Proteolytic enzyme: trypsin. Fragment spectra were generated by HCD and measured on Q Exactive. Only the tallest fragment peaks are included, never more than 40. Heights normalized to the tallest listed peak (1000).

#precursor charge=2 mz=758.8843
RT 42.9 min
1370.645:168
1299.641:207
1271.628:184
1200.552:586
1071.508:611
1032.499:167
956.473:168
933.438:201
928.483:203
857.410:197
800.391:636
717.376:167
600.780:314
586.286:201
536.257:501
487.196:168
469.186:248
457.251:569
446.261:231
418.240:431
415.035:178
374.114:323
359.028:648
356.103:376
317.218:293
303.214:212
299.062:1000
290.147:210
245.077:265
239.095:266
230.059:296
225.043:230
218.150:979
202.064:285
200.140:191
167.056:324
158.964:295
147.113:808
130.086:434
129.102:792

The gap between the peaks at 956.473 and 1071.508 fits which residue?
That is a gap of 115.035, so it matches aspartate (D) (residue mass 115.027).

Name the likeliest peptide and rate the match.
RKGDEVDGVDEVAK, near certain

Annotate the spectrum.
147.11,y1
218.15,y2
317.22,y3
446.26,y4
717.38,y7
457.25,b4
800.39,b7
857.41,b8
956.47,b9
1071.51,b10
536.26,b10^2
1200.55,b11
600.78,b11^2
1370.65,b13
129.10,y1-18
130.09,y1-17
200.14,y2-18
928.48,a9
245.08,int(DE)

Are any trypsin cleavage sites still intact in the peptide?
Cleavage was missed after R1 and K2, for a total of 2.

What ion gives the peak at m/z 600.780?
m/z 600.780 is labelled b11^2, which refers to the first 11 residues (RKGDEVDGVDE), charge 2+.

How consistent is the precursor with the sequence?
Theoretical m/z = 758.8837, thus error = +0.8 ppm.

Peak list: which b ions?
b4, b7, b8, b9, b10, b11 and b13.